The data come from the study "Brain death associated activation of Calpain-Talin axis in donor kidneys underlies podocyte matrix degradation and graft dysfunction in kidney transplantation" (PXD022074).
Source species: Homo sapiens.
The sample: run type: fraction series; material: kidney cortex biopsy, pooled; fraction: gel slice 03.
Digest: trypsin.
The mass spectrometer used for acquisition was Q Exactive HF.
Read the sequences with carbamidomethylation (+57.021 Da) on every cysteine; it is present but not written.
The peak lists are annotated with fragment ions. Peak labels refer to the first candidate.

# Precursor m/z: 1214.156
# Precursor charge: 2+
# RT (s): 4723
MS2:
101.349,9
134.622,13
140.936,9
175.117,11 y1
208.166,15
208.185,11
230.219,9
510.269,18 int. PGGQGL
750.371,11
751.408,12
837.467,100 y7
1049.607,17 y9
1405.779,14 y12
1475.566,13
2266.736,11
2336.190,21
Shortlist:
  GDVPGGQGLLQQLDLVPAFSLFR 0.60